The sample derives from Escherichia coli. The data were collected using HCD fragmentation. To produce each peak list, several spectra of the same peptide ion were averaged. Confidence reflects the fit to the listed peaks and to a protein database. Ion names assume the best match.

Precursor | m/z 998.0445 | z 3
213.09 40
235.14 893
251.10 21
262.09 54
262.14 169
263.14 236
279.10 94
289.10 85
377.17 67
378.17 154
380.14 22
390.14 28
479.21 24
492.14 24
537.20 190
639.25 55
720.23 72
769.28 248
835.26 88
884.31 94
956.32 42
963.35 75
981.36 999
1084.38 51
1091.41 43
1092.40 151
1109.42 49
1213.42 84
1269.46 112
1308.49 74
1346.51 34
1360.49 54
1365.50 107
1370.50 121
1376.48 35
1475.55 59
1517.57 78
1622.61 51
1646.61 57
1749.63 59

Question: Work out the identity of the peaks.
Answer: {"y2": 262.14, "y3": 377.17, "y4": 537.20, "y6": 769.28, "y7": 884.31, "y8": 981.36, "y9": 1109.42, "y10": 1269.46, "y11": 1370.50, "y12": 1517.57, "y13": 1646.61, "y22++": 1365.50, "b2": 263.14, "b3": 378.17, "b4": 479.21, "b11": 1346.51, "b12": 1475.55, "b13": 1622.61, "b21++": 1308.49, "y8-H2O": 963.35, "y9-H2O": 1091.41, "y9-NH3": 1092.40, "a2": 235.14, "PD internal": 213.09, "YD-CO internal": 251.10, "TC(cam) internal": 262.09, "YD internal": 279.10, "C(cam)Q internal": 289.10, "YDT internal": 380.14, "TC(cam)Q internal": 390.14, "TC(cam)DD internal": 492.14, "PDMTC(cam)D internal": 720.23}

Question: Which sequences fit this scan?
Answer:
- VYDTDDEENHQEFTC(cam)QPDMTC(cam)DDK	firm, 99%

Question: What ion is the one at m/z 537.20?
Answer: The identity of the m/z 537.20 peak is y4: the last 4 residues (CDDK), charge 1+.

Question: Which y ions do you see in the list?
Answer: y2, y3, y4, y6, y7, y8, y9, y10, y11, y12, y13 and y22.

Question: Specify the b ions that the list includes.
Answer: b2, b3, b4, b11, b12, b13 and b21.